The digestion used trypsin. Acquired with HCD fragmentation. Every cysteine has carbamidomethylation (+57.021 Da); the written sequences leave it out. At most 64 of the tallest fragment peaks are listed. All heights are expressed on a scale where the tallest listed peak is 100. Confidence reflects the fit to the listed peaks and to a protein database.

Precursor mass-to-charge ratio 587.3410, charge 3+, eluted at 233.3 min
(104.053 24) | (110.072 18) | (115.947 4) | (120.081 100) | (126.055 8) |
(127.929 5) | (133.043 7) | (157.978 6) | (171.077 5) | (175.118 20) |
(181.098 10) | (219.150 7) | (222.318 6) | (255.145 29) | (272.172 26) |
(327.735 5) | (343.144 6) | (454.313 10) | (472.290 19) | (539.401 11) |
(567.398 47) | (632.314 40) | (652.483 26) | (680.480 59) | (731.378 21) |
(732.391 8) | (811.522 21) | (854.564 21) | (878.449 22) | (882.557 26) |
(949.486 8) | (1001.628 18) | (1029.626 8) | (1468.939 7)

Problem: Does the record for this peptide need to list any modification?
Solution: None.

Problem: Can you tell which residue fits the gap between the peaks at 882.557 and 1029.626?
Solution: The residue mass of phenylalanine (F) is 147.068, which matches the gap of 147.069.

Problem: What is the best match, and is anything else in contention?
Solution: RLIALLMAFVCSLPR
P(correct): 99%
Close rivals: none found

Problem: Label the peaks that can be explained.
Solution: y1 175.118 | y2 272.172 | y4 472.290 | y5 632.314 | y6 731.378 | y7 878.449 | y8 949.486 | b4 454.313 | b5 567.398 | b6 680.480 | b7 811.522 | b8 882.557 | b9 1029.626 | y2-NH3 255.145 | b4-NH3++ 219.150 | a5 539.401 | a6 652.483 | a8 854.564 | a9 1001.628 | M immonium 104.053 | F immonium 120.081 | C(cam) immonium 133.043

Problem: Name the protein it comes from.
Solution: MMS19 nucleotide excision repair protein homolog (MMS19, Q96T76), residues 713 to 727.

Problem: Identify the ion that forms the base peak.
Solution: m/z 120.081 corresponds to F immonium, i.e. the immonium ion of phenylalanine.

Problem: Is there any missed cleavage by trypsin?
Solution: 1 altogether: after R1.

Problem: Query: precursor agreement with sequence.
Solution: Since the calculated m/z is 587.3406, the error works out to +0.6 ppm.